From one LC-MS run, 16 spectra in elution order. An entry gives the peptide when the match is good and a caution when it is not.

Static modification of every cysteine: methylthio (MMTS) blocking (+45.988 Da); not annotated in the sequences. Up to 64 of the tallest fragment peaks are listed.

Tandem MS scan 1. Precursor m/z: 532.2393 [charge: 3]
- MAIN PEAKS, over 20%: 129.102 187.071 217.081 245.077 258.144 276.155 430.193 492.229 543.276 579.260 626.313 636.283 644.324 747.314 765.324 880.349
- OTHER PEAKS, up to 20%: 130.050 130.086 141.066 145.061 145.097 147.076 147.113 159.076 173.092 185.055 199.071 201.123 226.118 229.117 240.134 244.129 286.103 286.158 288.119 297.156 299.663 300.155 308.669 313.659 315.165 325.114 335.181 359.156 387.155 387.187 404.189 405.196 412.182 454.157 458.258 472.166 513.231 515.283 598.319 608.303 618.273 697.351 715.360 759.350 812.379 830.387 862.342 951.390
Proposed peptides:
  ADKDLTADEGSSEEK	0.99
PTMs: none; Monoisotopic mass: 1593.7006 Da; Order not shown by the fragments: A1-D2
Explained peaks: 147.113 is y1; 276.155 is y2; 405.196 is y3; 492.229 is y4; 579.260 is y5; 636.283 is y6; 765.324 is y7; 880.349 is y8; 951.390 is y9; 187.071 is b2; 315.165 is b3; 430.193 is b4; 543.276 is b5; 644.324 is b6; 715.360 is b7; 830.387 is b8; 129.102 is y1-H2O; 130.086 is y1-NH3; 258.144 is y2-H2O; 387.187 is y3-H2O; 618.273 is y6-H2O; 747.314 is y7-H2O; 862.342 is y8-H2O; 297.156 is b3-H2O; 412.182 is b4-H2O; 626.313 is b6-H2O; 313.659 is b6-H2O^2; 697.351 is b7-H2O; 812.379 is b8-H2O; 159.076 is a2; 515.283 is a5; 145.061 is internal-GS; 145.097 is internal-TA-CO; 173.092 is internal-TA; 199.071 is internal-SE-H2O; 201.123 is internal-DL-CO; 217.081 is internal-SE; 229.117 is internal-DL; 244.129 is internal-DK; 245.077 is internal-DE; 288.119 is internal-TAD; 359.156 is internal-DKD; 458.258 is internal-KDLT

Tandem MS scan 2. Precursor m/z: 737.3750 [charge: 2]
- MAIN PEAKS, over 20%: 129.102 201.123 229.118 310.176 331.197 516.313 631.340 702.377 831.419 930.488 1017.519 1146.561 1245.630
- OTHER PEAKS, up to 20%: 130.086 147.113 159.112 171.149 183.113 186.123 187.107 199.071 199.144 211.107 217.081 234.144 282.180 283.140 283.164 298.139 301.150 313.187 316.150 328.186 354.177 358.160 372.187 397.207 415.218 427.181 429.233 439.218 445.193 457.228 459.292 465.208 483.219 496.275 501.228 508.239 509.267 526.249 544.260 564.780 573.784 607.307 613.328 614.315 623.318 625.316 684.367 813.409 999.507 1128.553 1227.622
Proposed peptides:
  EVVESVEAN[+0.9840]GKPSK	0.99
PTMs: deamidation on N9; Monoisotopic mass: 1472.7359 Da; Order not shown by the fragments: E1-V2
Explained peaks: 147.113 is y1; 234.144 is y2; 331.197 is y3; 459.292 is y4; 516.313 is y5; 631.340 is y6; 702.377 is y7; 831.419 is y8; 930.488 is y9; 1017.519 is y10; 509.267 is y10^2; 1146.561 is y11; 573.784 is y11^2; 1245.630 is y12; 623.318 is y12^2; 229.118 is b2; 328.186 is b3; 457.228 is b4; 544.260 is b5; 129.102 is y1-H2O; 130.086 is y1-NH3; 313.187 is y3-H2O; 613.328 is y6-H2O; 614.315 is y6-NH3; 684.367 is y7-H2O; 813.409 is y8-H2O; 999.507 is y10-H2O; 1128.553 is y11-H2O; 564.780 is y11-H2O^2; 1227.622 is y12-H2O; 211.107 is b2-H2O; 310.176 is b3-H2O; 439.218 is b4-H2O; 526.249 is b5-H2O; 625.316 is b6-H2O; 201.123 is a2; 429.233 is a4; 159.112 is internal-SV-CO; 171.149 is internal-VV-CO; 186.123 is internal-GK; 187.107 is internal-SV; 199.071 is internal-ES-H2O; 199.144 is internal-VV; 217.081 is internal-ES; 298.139 is internal-VES-H2O; 301.150 is internal-N[+0.9840]GK; 316.150 is internal-VES; 372.187 is internal-AN[+0.9840]GK; 415.218 is internal-VVES; 445.193 is internal-ESVE

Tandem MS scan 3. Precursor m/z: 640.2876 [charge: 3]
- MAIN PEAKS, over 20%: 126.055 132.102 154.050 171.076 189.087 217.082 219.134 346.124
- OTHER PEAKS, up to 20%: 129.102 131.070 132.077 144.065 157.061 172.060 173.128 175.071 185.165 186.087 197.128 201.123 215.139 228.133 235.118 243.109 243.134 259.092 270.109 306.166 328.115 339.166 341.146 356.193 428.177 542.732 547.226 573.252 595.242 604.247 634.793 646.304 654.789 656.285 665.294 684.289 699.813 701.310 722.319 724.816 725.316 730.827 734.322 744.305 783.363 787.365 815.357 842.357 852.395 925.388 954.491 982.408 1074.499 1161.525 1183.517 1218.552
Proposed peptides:
  SEELNQGSGPHHPGDASSL	0.99
PTMs: none; Monoisotopic mass: 1917.8453 Da; Order not shown by the fragments: S1-E2, G9-H11, P13-A16
Explained peaks: 132.102 is y1; 219.134 is y2; 306.166 is y3; 646.304 is y7; 783.363 is y8; 1074.499 is y11; 1161.525 is y12; 1218.552 is y13; 730.827 is y15^2; 787.365 is y16^2; 217.082 is b2; 346.124 is b3; 573.252 is b5; 701.310 is b6; 201.123 is y2-H2O; 665.294 is y14-NH3^2; 722.319 is y15-NH3^2; 328.115 is b3-H2O; 684.289 is b6-NH3; 982.408 is b10-NH3; 842.357 is b17-NH3^2; 189.087 is a2; 157.061 is internal-SS-H2O; 175.071 is internal-SS; 186.087 is internal-QG; 215.139 is internal-EL-CO; 228.133 is internal-LN; 235.118 is internal-PH; 243.109 is internal-NQ; 243.134 is internal-EL; 259.092 is internal-EE; 270.109 is internal-PGD; 341.146 is internal-PGDA; 356.193 is internal-LNQ; 428.177 is internal-PGDAS

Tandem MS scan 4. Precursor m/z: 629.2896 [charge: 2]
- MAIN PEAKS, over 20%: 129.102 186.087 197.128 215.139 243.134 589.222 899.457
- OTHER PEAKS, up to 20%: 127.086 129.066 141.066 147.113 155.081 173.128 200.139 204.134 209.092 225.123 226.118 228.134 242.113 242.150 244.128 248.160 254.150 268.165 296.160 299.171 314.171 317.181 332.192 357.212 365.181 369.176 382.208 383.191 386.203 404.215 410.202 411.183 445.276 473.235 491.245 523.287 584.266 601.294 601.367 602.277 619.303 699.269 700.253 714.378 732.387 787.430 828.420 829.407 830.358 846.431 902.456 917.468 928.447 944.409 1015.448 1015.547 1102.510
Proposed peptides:
  ELANLQSSS[+79.9663]TK	0.85
  ELANLQSS[+79.9663]STK	0.10
PTMs: phosphorylation on S9; Monoisotopic mass: 1256.5650 Da; Order not shown by the fragments: E1-L2, L5-Q6, S7-S9
Explained peaks, assuming the first: 147.113 is y1; 248.160 is y2; 589.222 is y5; 830.358 is y7; 944.409 is y8; 1015.448 is y9; 243.134 is b2; 314.171 is b3; 129.102 is y1-H2O; 317.181 is y3-H3PO4; 404.215 is y4-H3PO4; 491.245 is y5-H3PO4; 619.303 is y6-H3PO4; 699.269 is y6-H2O; 700.253 is y6-NH3; 732.387 is y7-H3PO4; 846.431 is y8-H3PO4; 917.468 is y9-H3PO4; 225.123 is b2-H2O; 296.160 is b3-H2O; 410.202 is b4-H2O; 411.183 is b4-NH3; 523.287 is b5-H2O; 215.139 is a2; 186.087 is internal-AN; 200.139 is internal-NL-CO; 228.134 is internal-NL; 242.150 is internal-LQ; 299.171 is internal-LAN

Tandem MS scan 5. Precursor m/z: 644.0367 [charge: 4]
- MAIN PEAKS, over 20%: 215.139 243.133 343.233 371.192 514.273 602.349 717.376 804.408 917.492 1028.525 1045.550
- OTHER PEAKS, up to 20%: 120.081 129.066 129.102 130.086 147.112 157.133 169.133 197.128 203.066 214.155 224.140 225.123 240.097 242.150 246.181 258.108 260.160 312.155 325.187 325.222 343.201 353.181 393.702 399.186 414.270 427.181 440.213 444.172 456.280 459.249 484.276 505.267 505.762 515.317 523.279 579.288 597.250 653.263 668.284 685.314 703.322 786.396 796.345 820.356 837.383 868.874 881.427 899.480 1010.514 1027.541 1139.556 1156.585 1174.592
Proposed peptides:
  ALGNHQTDPN[+0.9840]GFDGSNHQTSEFAK	0.50
  ALGNHQTDPNGFDGSN[+0.9840]HQTSEFAK	0.05
Explained peaks, assuming the first: 147.112 is y1; 820.356 is y15^2; 868.874 is y16^2; 242.150 is b3; 837.383 is b8; 129.102 is y1-H2O; 130.086 is y1-NH3; 224.140 is b3-H2O; 157.133 is a2; 214.155 is a3; 120.081 is imm. F

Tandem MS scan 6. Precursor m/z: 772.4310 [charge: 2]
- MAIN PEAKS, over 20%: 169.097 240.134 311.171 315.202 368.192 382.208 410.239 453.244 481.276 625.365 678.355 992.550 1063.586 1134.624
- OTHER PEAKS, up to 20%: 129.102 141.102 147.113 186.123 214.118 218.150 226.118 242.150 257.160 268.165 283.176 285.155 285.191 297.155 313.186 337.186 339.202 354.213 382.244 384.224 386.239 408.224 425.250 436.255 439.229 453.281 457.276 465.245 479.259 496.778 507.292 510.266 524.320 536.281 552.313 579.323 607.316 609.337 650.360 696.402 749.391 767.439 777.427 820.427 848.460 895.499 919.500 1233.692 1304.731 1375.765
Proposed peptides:
  PAAAVAAPQAAPAAAPAK	0.99
PTMs: none; Monoisotopic mass: 1542.8518 Da; Order not shown by the fragments: P1-A2, P12-A13
Explained peaks: 147.113 is y1; 218.150 is y2; 315.202 is y3; 386.239 is y4; 457.276 is y5; 625.365 is y7; 696.402 is y8; 767.439 is y9; 384.224 is y9^2; 895.499 is y10; 992.550 is y11; 496.778 is y11^2; 1063.586 is y12; 1134.624 is y13; 1233.692 is y14; 1304.731 is y15; 1375.765 is y16; 169.097 is b2; 240.134 is b3; 311.171 is b4; 410.239 is b5; 481.276 is b6; 552.313 is b7; 777.427 is b9; 848.460 is b10; 919.500 is b11; 129.102 is y1-H2O; 141.102 is a2; 283.176 is a4; 382.244 is a5; 453.281 is a6; 524.320 is a7; 214.118 is internal-AAA; 226.118 is internal-PQ; 242.150 is internal-AAV; 297.155 is internal-APQ; 313.186 is internal-AAAV; 339.202 is internal-VAAP; 368.192 is internal-AAPQ; 408.224 is internal-PAAAP; 465.245 is internal-PQAAP; 479.259 is internal-PAAAPA; 536.281 is internal-PQAAPA

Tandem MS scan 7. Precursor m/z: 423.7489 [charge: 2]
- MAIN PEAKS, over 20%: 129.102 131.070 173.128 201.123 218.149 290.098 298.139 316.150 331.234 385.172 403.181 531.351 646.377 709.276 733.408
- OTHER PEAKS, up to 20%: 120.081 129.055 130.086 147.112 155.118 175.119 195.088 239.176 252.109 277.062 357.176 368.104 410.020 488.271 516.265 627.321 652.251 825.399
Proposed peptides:
  LSDSLIAK	0.99
PTMs: none; Monoisotopic mass: 845.4858 Da; Order not shown by the fragments: none
Explained peaks: 147.112 is y1; 218.149 is y2; 331.234 is y3; 531.351 is y5; 646.377 is y6; 733.408 is y7; 201.123 is b2; 316.150 is b3; 403.181 is b4; 516.265 is b5; 129.102 is y1-H2O; 130.086 is y1-NH3; 298.139 is b3-H2O; 385.172 is b4-H2O; 173.128 is a2; 488.271 is a5; 290.098 is internal-SDS

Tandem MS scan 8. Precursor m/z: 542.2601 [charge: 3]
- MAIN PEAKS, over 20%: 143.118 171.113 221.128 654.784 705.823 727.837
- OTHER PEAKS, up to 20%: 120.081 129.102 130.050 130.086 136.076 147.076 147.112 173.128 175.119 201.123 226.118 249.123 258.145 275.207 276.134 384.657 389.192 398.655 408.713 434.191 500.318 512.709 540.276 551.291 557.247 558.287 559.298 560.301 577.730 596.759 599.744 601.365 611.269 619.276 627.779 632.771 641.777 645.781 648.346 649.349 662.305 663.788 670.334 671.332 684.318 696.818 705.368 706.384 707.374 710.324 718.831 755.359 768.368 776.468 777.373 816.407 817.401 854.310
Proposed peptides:
  AVSIEEEVETPQKK + a calcium ion in place of two protons (+37.947 Da) (site open)	0.90
Explained peaks: 147.112 is y1; 275.207 is y2; 500.318 is y4; 601.365 is y5; 627.779 is y10^2; 684.318 is y11^2; 727.837 is y12^2; 777.373 is y13^2; 171.113 is b2; 258.145 is b3; 129.102 is y1-H2O; 130.086 is y1-NH3; 718.831 is y12-H2O^2; 768.368 is y13-H2O^2; 143.118 is a2

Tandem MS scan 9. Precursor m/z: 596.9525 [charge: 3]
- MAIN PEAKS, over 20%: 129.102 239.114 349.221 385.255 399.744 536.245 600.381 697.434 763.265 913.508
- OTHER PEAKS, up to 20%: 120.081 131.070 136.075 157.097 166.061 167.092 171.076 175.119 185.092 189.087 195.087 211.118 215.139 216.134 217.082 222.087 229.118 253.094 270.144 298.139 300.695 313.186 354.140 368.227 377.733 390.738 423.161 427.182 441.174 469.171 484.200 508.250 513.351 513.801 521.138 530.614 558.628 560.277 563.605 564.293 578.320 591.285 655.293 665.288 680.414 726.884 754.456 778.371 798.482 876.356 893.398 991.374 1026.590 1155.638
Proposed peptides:
  THDS[+79.9663]IELDTPSKPLR	0.99
PTMs: phosphorylation on S4; Monoisotopic mass: 1787.8455 Da; Order not shown by the fragments: T1-H2, P13-L14
Explained peaks: 175.119 is y1; 385.255 is y3; 513.351 is y4; 600.381 is y5; 300.695 is y5^2; 697.434 is y6; 349.221 is y6^2; 798.482 is y7; 399.744 is y7^2; 913.508 is y8; 1026.590 is y9; 513.801 is y9^2; 1155.638 is y10; 578.320 is y10^2; 239.114 is b2; 354.140 is b3; 521.138 is b4; 763.265 is b6; 876.356 is b7; 991.374 is b8; 368.227 is y3-NH3; 680.414 is y6-NH3; 390.738 is y7-H2O^2; 726.884 is y13-H3PO4^2; 423.161 is b4-H3PO4; 536.245 is b5-H3PO4; 665.288 is b6-H3PO4; 778.371 is b7-H3PO4; 893.398 is b8-H3PO4; 211.118 is a2; 564.293 is p-H3PO4^3; 591.285 is p-NH3^3; 157.097 is internal-PS-CO; 185.092 is internal-PS; 189.087 is internal-DT-CO; 216.134 is internal-SK; 217.082 is internal-DT; 229.118 is internal-LD; 253.094 is internal-HD; 313.186 is internal-PSK

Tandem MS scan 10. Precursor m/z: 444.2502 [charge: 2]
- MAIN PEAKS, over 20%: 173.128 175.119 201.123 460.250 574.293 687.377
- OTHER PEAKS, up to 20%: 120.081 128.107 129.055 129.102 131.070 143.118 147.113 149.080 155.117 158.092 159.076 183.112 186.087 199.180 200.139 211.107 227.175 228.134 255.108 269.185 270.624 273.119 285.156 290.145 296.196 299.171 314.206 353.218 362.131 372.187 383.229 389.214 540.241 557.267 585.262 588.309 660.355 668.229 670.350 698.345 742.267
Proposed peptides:
  SLLNAVDR	0.99
PTMs: none; Monoisotopic mass: 886.4872 Da; Order not shown by the fragments: S1-L2
Explained peaks: 175.119 is y1; 290.145 is y2; 389.214 is y3; 460.250 is y4; 574.293 is y5; 687.377 is y6; 201.123 is b2; 314.206 is b3; 158.092 is y1-NH3; 273.119 is y2-NH3; 372.187 is y3-NH3; 557.267 is y5-NH3; 670.350 is y6-NH3; 183.112 is b2-H2O; 296.196 is b3-H2O; 173.128 is a2; 186.087 is internal-NA; 199.180 is internal-LL-CO; 200.139 is internal-LN-CO; 227.175 is internal-LL; 228.134 is internal-LN; 285.156 is internal-NAV; 299.171 is internal-LNA

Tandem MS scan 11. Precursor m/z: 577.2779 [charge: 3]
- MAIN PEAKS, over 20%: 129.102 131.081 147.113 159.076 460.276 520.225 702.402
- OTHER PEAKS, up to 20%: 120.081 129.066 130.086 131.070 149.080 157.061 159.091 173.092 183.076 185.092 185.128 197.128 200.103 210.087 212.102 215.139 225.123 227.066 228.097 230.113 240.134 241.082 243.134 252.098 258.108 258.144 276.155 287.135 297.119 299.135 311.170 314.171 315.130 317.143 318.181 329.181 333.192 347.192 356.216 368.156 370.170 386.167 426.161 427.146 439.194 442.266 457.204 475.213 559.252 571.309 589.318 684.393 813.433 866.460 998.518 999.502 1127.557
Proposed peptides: not identified

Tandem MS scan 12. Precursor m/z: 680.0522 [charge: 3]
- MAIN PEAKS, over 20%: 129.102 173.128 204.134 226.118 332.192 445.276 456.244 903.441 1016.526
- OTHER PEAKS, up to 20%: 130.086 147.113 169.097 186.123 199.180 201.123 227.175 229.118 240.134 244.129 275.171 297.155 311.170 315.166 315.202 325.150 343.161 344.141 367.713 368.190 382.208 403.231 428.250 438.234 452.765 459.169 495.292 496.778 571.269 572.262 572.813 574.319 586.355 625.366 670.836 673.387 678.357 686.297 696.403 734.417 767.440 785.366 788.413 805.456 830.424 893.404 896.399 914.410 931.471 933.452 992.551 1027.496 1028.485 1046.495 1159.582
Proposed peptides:
  PAIAAAPAAAVAAPQAAPAAAPAK	0.90
PTMs: none; Monoisotopic mass: 2037.1371 Da; Order not shown by the fragments: P1-A2, I3-A6, P7-A9, V11-A13, P14-Q15, P18-A21, P22-A23
Explained peaks: 147.113 is y1; 315.202 is y3; 625.366 is y7; 696.403 is y8; 767.440 is y9; 992.551 is y11; 496.778 is y11^2; 169.097 is b2; 495.292 is b6; 734.417 is b9; 805.456 is b10; 129.102 is y1-H2O; 130.086 is y1-NH3; 201.123 is y2-NH3

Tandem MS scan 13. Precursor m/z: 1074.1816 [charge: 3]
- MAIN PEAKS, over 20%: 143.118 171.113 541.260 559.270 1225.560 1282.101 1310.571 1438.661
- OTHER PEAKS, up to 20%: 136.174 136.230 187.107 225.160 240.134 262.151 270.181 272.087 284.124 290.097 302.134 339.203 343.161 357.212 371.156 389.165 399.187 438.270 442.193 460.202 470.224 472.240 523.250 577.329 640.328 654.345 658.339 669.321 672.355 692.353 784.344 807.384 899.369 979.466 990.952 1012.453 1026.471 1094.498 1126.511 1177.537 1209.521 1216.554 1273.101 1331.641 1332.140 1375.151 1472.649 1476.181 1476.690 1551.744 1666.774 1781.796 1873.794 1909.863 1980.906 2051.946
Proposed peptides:
  AVVSDSVLPTAEAAQDDIKTDDTADDTTLSR	0.99
PTMs: none; Monoisotopic mass: 3219.5267 Da; Order not shown by the fragments: A1-V2, P9-T10, A11-E12, T23-A24, T27-L29, S30-R31
Explained peaks: 262.151 is y2; 577.329 is y5; 692.353 is y6; 807.384 is y7; 979.466 is y9; 1094.498 is y10; 1209.521 is y11; 1310.571 is y12; 1438.661 is y13; 1551.744 is y14; 1666.774 is y15; 1781.796 is y16; 1909.863 is y17; 1980.906 is y18; 990.952 is y18^2; 2051.946 is y19; 1026.471 is y19^2; 1126.511 is y21^2; 1225.560 is y23^2; 1282.101 is y24^2; 1331.641 is y25^2; 1375.151 is y26^2; 1476.181 is y28^2; 171.113 is b2; 270.181 is b3; 357.212 is b4; 472.240 is b5; 559.270 is b6; 658.339 is b7; 1216.554 is y23-H2O^2; 1273.101 is y24-H2O^2; 339.203 is b4-H2O; 541.260 is b6-H2O; 640.328 is b7-H2O; 143.118 is a2; 187.107 is internal-VS; 272.087 is internal-SDS-H2O; 284.124 is internal-VSD-H2O; 290.097 is internal-SDS; 302.134 is internal-VSD; 343.161 is internal-AEAA; 389.165 is internal-VSDS; 399.187 is internal-PTAE; 460.202 is internal-KTDD; 470.224 is internal-PTAEA; 1332.140 is y25^2+i; 1476.690 is y28^2+i

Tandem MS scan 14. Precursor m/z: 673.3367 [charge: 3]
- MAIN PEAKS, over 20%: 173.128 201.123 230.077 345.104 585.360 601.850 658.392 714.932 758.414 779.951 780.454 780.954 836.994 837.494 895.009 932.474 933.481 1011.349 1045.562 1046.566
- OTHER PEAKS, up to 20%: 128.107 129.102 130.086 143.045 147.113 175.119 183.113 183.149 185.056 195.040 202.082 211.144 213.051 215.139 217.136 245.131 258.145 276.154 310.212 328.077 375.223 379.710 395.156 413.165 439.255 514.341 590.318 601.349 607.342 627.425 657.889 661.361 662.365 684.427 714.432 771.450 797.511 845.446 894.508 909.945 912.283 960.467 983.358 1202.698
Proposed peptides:
  VTEEDEDGNPLLVPLVEK and a sodium ion in place of a proton (+21.982 Da), position not fixed by the fragments	0.40
Explained peaks: 147.113 is y1; 276.154 is y2; 375.223 is y3; 585.360 is y5; 684.427 is y6; 797.511 is y7; 201.123 is b2; 1011.349 is b9; 129.102 is y1-H2O; 130.086 is y1-NH3; 258.145 is y2-H2O; 183.113 is b2-H2O; 173.128 is a2; 983.358 is a9; 310.212 is internal-LVP; 439.255 is internal-PLVE

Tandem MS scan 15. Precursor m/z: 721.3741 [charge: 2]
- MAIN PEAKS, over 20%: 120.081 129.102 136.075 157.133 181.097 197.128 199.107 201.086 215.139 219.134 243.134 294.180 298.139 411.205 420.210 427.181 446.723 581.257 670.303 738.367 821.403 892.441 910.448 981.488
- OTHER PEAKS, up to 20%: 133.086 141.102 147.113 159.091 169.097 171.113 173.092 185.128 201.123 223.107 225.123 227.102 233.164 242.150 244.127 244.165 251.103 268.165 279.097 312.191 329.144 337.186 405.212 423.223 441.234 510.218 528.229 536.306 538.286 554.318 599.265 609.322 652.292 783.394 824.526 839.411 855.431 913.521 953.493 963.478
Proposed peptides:
  EIPTLPEAETAAIS	0.75
Explained peaks: 219.134 is y2; 243.134 is b2; 441.234 is b4; 554.318 is b5; 201.123 is y2-H2O; 225.123 is b2-H2O; 423.223 is b4-H2O; 536.306 is b5-H2O; 215.139 is a2; 312.191 is a3

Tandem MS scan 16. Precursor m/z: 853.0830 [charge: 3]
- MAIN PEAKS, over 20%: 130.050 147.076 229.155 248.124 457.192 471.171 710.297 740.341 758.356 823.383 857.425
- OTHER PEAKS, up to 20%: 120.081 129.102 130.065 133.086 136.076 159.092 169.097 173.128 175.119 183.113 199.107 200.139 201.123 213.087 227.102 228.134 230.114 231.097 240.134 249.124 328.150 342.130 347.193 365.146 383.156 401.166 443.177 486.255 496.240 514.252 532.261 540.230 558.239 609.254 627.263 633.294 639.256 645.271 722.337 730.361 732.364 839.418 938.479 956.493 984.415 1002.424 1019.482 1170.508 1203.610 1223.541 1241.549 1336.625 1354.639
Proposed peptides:
  ETTSLPEDEPAAIPTEETSLVVTQ	0.90
PTMs: none; Monoisotopic mass: 2556.2330 Da; Order not shown by the fragments: E1-T2, T3-L5, P6-E7, D8-E9, P10-A11, P14-V21
Explained peaks: 147.076 is y1; 248.124 is y2; 347.193 is y3; 1203.610 is y11; 231.097 is b2; 532.261 is b5; 758.356 is b7; 1002.424 is b9; 1170.508 is b11; 1241.549 is b12; 1354.639 is b13; 130.050 is y1-NH3; 230.114 is y2-H2O; 213.087 is b2-H2O; 401.166 is b4-H2O; 514.252 is b5-H2O; 740.341 is b7-H2O; 984.415 is b9-H2O; 1223.541 is b12-H2O; 1336.625 is b13-H2O; 730.361 is a7; 169.097 is internal-PA; 173.128 is internal-SL-CO; 183.113 is internal-SL-H2O; 199.107 is internal-PT; 201.123 is internal-SL; 227.102 is internal-PE; 240.134 is internal-PAA; 328.150 is internal-PTE; 342.130 is internal-PED; 457.192 is internal-PTEE; 471.171 is internal-PEDE; 558.239 is internal-PTEET; 645.271 is internal-PTEETS

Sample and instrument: organism=Marchantia polymorpha. Proteolysis: trypsin. Instrument and fragmentation method: Orbitrap Exploris 480, HCD.